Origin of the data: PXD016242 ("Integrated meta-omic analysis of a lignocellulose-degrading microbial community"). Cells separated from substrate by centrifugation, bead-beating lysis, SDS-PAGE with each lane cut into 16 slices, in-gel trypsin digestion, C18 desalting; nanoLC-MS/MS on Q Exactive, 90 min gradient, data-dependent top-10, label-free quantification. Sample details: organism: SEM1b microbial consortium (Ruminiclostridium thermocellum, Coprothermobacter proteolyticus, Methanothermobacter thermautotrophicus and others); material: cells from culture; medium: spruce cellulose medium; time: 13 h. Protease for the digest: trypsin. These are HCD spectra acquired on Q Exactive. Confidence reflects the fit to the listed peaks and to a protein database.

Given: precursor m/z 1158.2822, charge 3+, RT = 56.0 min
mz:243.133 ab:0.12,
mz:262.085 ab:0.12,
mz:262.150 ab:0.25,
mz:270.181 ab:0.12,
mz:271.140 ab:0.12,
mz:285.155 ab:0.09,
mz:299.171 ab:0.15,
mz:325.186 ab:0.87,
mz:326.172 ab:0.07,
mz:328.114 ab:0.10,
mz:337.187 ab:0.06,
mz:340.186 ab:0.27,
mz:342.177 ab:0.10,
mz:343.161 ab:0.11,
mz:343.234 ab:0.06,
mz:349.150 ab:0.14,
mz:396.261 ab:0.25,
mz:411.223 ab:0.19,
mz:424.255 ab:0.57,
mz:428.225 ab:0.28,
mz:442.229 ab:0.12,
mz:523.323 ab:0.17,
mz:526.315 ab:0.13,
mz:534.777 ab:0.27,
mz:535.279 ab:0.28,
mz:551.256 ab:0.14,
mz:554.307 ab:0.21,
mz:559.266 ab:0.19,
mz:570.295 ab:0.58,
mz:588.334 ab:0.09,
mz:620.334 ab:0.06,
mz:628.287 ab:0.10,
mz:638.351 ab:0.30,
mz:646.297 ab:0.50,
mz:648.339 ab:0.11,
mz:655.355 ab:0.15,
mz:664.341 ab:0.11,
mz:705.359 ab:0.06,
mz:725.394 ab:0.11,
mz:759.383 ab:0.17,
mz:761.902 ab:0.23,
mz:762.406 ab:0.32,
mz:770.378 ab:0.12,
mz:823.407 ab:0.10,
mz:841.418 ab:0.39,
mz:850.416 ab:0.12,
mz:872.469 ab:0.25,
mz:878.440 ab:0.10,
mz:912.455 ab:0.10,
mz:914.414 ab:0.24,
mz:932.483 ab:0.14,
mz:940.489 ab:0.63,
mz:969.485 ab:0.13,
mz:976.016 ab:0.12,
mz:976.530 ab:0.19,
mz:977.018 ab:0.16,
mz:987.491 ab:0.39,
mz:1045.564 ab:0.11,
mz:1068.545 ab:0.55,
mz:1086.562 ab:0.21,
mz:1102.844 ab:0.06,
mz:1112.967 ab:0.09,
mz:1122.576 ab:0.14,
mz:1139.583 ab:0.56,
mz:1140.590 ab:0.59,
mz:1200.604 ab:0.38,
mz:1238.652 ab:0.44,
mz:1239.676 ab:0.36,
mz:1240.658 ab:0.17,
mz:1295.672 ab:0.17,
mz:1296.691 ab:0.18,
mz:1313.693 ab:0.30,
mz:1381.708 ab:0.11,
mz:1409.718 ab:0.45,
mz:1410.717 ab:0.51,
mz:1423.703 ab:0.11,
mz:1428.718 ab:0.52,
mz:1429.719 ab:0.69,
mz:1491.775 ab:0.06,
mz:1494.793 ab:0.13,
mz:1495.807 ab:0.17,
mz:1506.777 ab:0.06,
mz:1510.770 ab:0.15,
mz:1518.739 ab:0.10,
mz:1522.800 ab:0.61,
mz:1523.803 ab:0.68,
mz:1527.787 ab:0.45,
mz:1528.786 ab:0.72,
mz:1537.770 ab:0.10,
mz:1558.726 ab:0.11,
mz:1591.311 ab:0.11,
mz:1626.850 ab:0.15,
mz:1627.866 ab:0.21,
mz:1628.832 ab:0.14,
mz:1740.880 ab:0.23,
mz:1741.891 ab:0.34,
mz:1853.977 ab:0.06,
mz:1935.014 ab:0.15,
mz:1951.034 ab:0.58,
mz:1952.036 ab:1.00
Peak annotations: y(18) isotope at 1952.036, internal-NIP at 325.186, y(29) 2+ at 1528.786, y(13) isotope at 1429.719, b(15) isotope at 1523.803, b(9) at 940.489, b(15) at 1522.800, b(11) isotope at 1140.590, b(11) 2+ at 570.295, y(18) at 1951.034, internal-PINV at 424.255, b(11) at 1139.583, b(10) at 1068.545, y(13) at 1428.718, b(14) isotope at 1410.717, y(6) at 646.297, b(14) at 1409.718, y(14) at 1527.787, b(12) at 1238.652, b(8) at 841.418, y(9) at 987.491, y(11) at 1200.604, y(16) isotope at 1741.891, b(15) 2+ isotope at 762.406, internal-PINVVD at 638.351, y(12) at 1313.693, b(10) 2+ isotope at 535.279, y(4) at 428.225, b(10) 2+ at 534.777, y(8) at 872.469, b(15) 2+ at 761.902, y(16) at 1740.880, y(10) at 1086.562, y(15) isotope at 1627.866, b(5) at 554.307, y(5) at 559.266, b(13) at 1295.672, y(7) at 759.383, internal-PINVV at 523.323, internal-AVQ at 299.171, b(6) at 655.355, y(15) at 1626.850, a(5) at 526.315, y(9)-H2O at 969.485, b(7) at 770.378, b(3) at 270.181, internal-VGN at 271.140, y(18) 2+ at 976.016, internal-VDLN at 442.229, internal-DLN at 343.161, b(13) 2+ at 648.339, internal-AVGN at 342.177, y(6)-H2O at 628.287, b(8)-H2O at 823.407, internal-GNI at 285.155, y(17) at 1853.977, b(14) 2+ at 705.359
Call: GVIFHTDAVQAVGNIPINVVDLNVDLLSMSGHK, secure
Mods: none
Monoisotopic mass: 3471.8184 Da
Share of listed intensity explained: 76%
Cleavages seen: 27 of 32
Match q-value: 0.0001
Source protein: Cysteine desulfurase IscS (iscS, A3DDC6)
Location: 173-205
Species: Acetivibrio thermocellus
Observed mass: 3471.825 Da
Order taken from the database: G1-I3, S30-K33